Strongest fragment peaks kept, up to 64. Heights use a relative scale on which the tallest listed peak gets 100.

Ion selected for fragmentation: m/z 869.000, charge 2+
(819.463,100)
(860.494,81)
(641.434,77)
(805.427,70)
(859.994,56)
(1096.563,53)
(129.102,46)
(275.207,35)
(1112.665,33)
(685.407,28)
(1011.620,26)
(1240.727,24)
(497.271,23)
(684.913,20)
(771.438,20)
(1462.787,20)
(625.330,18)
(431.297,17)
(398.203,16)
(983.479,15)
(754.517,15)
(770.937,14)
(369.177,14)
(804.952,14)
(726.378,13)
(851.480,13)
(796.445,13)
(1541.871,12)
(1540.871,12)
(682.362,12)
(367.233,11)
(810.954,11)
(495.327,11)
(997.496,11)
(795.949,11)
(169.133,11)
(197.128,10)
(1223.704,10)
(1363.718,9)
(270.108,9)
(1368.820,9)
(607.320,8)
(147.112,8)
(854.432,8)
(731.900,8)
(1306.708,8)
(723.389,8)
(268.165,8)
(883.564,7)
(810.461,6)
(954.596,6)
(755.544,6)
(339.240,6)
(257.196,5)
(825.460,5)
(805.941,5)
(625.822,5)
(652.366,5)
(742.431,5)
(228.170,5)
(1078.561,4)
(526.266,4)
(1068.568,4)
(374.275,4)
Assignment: VPGDKQTGAEIPLGVKK
Confidence: 99%
Formula: C77H133N21O24; Calculated mass: 1735.9832 Da; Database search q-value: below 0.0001; Residues the ladder does not order: P12-L13
Assignments: y16++ (819.463); precursor-H2O++ 13C (860.494); y6+ (641.434); precursor-H2O++ (859.994); b11+ (1096.563); y1-H2O+ (129.102); y2+ (275.207); y11+ (1112.665); y10+ (1011.620); y12+ (1240.727); b5+ (497.271); y13++ (684.913); y15++ 13C (771.438); b15+ (1462.787); b6+ (625.330); y4+ (431.297); internal PGDK (398.203); b10+ (983.479); y7+ (754.517); y15++ (770.937); b4+ (369.177); b7+ (726.378); b16++ 13C (796.445); y15+ 13C (1541.871); y15+ (1540.871); b14++ (682.362); internal PLGV (367.233); y16-NH3++ (810.954); internal PLGVK (495.327); b16++ (795.949); a2+ (169.133); b2+ (197.128); y12-NH3+ (1223.704); b14+ (1363.718); internal PGD (270.108); y13+ (1368.820); b6-H2O+ (607.320); y1+ (147.112); b9+ (854.432); b15++ (731.900); b13+ (1306.708); b15-NH3++ (723.389); internal PLG (268.165); y8+ (883.564); y16-H2O++ (810.461); y9+ (954.596); y2-H2O+ (257.196); y14++ (742.431); internal VK (228.170); b11-H2O+ (1078.561); a11+ (1068.568); y3+ (374.275)

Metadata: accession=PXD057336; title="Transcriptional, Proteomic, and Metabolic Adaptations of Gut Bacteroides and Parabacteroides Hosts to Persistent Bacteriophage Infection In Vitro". enzyme=trypsin. Fragment spectra were generated by HCD and measured on Orbitrap Exploris 480.